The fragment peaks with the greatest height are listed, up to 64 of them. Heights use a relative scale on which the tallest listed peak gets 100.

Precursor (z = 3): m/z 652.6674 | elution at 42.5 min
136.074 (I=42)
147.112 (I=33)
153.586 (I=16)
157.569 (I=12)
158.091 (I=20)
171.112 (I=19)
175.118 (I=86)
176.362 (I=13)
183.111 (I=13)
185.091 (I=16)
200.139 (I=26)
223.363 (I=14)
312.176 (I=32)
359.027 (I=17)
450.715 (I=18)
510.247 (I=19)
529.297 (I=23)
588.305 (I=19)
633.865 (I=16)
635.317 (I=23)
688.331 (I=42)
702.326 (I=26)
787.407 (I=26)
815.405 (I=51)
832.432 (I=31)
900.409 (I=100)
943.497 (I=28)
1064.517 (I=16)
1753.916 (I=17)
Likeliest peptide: VREEMGIKLPDNGENVR (probable, 90%)
Precursor mass error: -4.6 ppm
Order not fixed by the main ion series: V1-G6, P10-D11, N12-V16
Identified fragments:
* 158.091 = y1-NH3
* 171.112 = int GI
* 175.118 = y1
* 450.715 = y8²⁺
* 688.331 = y6
* 702.326 = b6
* 787.407 = a7
* 815.405 = b7
* 900.409 = y8
* 943.497 = b8

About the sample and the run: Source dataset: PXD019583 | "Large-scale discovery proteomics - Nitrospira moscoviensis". Sample: Nitrospira moscoviensis. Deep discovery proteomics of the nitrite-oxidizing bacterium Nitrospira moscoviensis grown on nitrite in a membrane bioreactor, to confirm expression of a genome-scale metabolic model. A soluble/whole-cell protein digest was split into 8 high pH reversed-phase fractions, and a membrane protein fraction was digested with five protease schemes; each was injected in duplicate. Recorded for this sample: run type: fraction series; strain: M-1; genome: NZ_CP011801.1; material: cells; medium: NOB mineral salts medium with nitrite; setting: membrane bioreactor, steady state; extract: soluble protein fraction, high pH reversed-phase fractionated; fraction: high pH fraction 3. Digestion enzyme: trypsin. MS instrument: Q Exactive.